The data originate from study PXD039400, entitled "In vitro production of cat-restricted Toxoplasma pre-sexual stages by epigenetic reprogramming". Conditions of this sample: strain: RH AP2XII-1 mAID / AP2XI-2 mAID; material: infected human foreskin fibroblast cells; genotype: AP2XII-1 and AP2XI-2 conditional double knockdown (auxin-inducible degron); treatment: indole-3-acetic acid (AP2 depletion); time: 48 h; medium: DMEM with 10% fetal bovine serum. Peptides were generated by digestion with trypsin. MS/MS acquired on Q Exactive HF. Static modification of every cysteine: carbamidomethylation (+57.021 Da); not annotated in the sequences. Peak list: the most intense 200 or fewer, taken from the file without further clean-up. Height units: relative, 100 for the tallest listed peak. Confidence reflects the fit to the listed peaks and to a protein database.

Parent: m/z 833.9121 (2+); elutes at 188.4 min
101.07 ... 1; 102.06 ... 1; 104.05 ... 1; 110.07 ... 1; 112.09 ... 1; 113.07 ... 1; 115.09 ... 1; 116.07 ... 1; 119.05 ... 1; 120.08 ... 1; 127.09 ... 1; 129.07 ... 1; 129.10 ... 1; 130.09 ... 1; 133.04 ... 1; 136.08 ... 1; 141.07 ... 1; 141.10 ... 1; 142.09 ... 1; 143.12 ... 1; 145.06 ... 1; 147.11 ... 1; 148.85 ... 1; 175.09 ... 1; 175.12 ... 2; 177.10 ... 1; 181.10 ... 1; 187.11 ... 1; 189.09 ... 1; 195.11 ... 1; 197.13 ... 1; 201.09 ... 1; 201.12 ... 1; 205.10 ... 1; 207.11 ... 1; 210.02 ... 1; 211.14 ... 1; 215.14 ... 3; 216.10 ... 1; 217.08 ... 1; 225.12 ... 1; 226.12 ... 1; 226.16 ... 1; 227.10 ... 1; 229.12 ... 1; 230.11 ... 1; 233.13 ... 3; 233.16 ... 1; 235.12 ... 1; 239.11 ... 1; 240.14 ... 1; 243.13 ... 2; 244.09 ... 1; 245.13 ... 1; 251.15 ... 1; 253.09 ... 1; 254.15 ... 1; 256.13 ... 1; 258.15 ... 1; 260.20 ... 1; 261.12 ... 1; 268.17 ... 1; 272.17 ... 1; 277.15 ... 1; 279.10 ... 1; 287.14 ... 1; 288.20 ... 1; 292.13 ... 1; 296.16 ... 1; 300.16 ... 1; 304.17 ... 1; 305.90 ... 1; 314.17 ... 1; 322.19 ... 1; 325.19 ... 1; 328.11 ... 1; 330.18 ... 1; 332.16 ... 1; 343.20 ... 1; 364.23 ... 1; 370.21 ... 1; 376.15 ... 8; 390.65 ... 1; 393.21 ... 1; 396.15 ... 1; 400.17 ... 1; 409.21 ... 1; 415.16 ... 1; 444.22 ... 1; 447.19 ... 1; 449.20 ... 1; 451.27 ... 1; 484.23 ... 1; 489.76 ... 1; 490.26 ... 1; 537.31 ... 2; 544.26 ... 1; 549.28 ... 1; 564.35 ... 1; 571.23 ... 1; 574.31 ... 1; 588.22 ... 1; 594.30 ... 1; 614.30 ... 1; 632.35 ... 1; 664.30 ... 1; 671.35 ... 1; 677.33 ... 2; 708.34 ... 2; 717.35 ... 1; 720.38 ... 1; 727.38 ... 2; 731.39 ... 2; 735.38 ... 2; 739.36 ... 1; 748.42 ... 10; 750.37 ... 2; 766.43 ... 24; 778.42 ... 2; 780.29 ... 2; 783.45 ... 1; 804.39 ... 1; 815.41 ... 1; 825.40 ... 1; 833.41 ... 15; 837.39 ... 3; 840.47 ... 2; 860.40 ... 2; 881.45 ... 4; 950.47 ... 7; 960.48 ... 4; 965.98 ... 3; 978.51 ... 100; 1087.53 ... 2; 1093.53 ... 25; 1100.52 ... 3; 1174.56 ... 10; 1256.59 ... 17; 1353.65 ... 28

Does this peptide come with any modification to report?
Reportable modification: yes; oxidation on W9.

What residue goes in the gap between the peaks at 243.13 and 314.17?
The gap comes to 71.04. The residue that fits is alanine (A), residue mass 71.04.

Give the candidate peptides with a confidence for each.
* ELAPYDPDW(+15.99)LYIR, probability 0.90

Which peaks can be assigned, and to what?
102.06: a1+; 112.09: Imm-R-NH3; 136.08: Imm-Y; 175.12: y1+; 215.14: a2+; 225.12: b2-H2O+; 233.13: int PY-CO; 243.13: b2+; 261.12: int PY; 277.15: int LY; 279.10: int YD; 288.20: y2+; 296.16: b3-H2O+; 314.17: b3+; 328.11: int DPD; 332.16: int APY; 376.15: int PYD; 393.21: b4-H2O+; 415.16: int PDW(+15.99); 447.19: int APYD; 451.27: y3+; 489.76: y7++; 490.26: y7++ 13C; 564.35: y4+; 677.33: y10++; 766.43: y5+; 804.39: int PDW(+15.99)LYI; 825.40: parent-NH3++; 881.45: y6+; 978.51: y7+; 1093.53: y8+; 1256.59: y9+; 1353.65: y10+

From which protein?
Ribosomal protein RPS19 (TGVEG_212290, A0A125YMR9, Toxoplasma gondii), residues 210 to 222; the same sequence is also encoded elsewhere (other genes: 1).

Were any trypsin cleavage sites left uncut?
Zero missed sites.